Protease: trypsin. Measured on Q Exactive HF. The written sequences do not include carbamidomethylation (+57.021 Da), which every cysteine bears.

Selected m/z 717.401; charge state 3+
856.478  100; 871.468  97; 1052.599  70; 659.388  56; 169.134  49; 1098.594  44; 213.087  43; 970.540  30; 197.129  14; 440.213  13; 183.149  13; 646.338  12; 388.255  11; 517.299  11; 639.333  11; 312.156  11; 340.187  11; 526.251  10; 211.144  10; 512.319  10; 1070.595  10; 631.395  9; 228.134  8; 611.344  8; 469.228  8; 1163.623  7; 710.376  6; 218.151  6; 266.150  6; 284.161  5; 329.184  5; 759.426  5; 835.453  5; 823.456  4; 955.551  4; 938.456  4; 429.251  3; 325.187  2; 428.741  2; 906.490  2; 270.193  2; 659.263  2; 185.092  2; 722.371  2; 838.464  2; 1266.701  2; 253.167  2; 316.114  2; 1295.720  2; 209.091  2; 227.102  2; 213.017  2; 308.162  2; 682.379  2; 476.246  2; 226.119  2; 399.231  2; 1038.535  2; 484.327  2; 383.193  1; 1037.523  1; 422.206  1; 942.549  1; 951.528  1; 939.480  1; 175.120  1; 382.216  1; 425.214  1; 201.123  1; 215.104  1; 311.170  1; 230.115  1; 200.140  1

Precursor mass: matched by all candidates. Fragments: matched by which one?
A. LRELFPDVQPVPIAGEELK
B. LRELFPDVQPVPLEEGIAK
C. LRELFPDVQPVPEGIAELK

It's B: LRELFPDVQPVPLEEGIAK. b and y ions with a match: 13 for A, 16 for B and 12 for C.

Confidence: high, 99%
Peak assignments: y8 at 856.48, b7 at 871.47, y10 at 1052.60, b5 at 659.39, internal PV-28 at 169.13, b9 at 1098.59, internal PD at 213.09, b8 at 970.54, internal PV at 197.13, internal PDVQ at 440.21, internal PL-28 at 183.15, y6 at 646.34, y4 at 388.26, y5 at 517.30, internal PLEEGI at 639.33, internal PDV at 312.16, internal PLE at 340.19, internal PLEEG at 526.25, internal PL at 211.14, b4 at 512.32, a9 at 1070.60, a5 at 631.40, internal VQ at 228.13, internal PLEE at 469.23, y11-17 at 1163.62, y2 at 218.15, y7 at 759.43, y9 at 955.55, internal VQP at 325.19, y8^2+ at 428.74, b2 at 270.19, internal PD-28 at 185.09, y8-18 at 838.46, b2-17 at 253.17, internal EEG at 316.11, internal QP at 226.12, b3 at 399.23, a4 at 484.33, y2-17 at 201.12, internal DV at 215.10, y2-18 at 200.14